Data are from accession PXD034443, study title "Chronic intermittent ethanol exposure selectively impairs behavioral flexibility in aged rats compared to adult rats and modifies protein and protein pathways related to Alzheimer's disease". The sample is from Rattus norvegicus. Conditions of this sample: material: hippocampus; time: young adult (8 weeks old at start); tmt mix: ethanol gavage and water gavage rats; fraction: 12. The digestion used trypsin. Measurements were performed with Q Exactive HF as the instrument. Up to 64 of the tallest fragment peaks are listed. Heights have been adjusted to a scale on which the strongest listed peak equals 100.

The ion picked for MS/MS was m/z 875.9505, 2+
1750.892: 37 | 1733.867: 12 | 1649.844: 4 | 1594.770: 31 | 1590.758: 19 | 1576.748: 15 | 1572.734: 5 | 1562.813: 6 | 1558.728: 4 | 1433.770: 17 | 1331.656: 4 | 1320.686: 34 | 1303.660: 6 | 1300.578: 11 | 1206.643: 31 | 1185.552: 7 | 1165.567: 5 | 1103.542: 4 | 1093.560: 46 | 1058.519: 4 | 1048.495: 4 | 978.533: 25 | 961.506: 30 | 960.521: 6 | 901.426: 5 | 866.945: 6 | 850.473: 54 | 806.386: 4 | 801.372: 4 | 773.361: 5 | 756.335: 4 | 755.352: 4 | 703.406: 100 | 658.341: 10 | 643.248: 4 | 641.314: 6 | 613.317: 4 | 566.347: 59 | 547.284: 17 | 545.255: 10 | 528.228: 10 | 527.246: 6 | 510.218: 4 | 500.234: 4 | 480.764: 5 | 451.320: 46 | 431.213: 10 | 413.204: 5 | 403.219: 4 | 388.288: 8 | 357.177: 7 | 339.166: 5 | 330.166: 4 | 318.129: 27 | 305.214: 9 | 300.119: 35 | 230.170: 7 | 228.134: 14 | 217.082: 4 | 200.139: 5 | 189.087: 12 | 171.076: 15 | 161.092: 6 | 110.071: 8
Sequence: TSELNLDQFHDK(+304.21) (confident)
Mods: a TMTpro tag on K12
Chemical formula: C70[13C]7H120N18[15N]2O26
Precursor mass error: +0.4 ppm
Intensity explained: 84%
Precursor neutral mass: 1749.886 Da
Order not shown by the fragments: none
Marked peaks:
1750.892: 37 "precursor" | 1733.867: 12 "none" | 1649.844: 4 "y11" | 1594.770: 31 "none" | 1590.758: 19 "none" | 1576.748: 15 "none" | 1572.734: 5 "none" | 1562.813: 6 "y10" | 1558.728: 4 "none" | 1433.770: 17 "y9" | 1331.656: 4 "none" | 1320.686: 34 "y8" | 1303.660: 6 "y8-NH3" | 1300.578: 11 "b11" | 1206.643: 31 "y7" | 1185.552: 7 "b10" | 1165.567: 5 "none" | 1103.542: 4 "none" | 1093.560: 46 "y6" | 1058.519: 4 "none" | 1048.495: 4 "b9" | 978.533: 25 "y5" | 961.506: 30 "y5-NH3" | 960.521: 6 "y5-H2O" | 901.426: 5 "b8" | 866.945: 6 "precursor-H2O 2+" | 850.473: 54 "y4" | 806.386: 4 "none" | 801.372: 4 "none" | 773.361: 5 "b7" | 756.335: 4 "b7-NH3" | 755.352: 4 "b7-H2O" | 703.406: 100 "y3" | 658.341: 10 "b6" | 643.248: 4 "none" | 641.314: 6 "b6-NH3" | 613.317: 4 "none" | 566.347: 59 "y2" | 547.284: 17 "y6 2+" | 545.255: 10 "b5" | 528.228: 10 "b5-NH3" | 527.246: 6 "b5-H2O" | 510.218: 4 "none" | 500.234: 4 "none" | 480.764: 5 "none" | 451.320: 46 "y1" | 431.213: 10 "b4" | 413.204: 5 "b4-H2O" | 403.219: 4 "a4" | 388.288: 8 "none" | 357.177: 7 "internal ELN" | 339.166: 5 "internal ELN-H2O" | 330.166: 4 "internal SEL" | 318.129: 27 "b3" | 305.214: 9 "tag ion" | 300.119: 35 "b3-H2O" | 230.170: 7 "none" | 228.134: 14 "internal LN" | 217.082: 4 "internal SE" | 200.139: 5 "internal LN-CO" | 189.087: 12 "b2" | 171.076: 15 "b2-H2O" | 161.092: 6 "a2" | 110.071: 8 "imm H"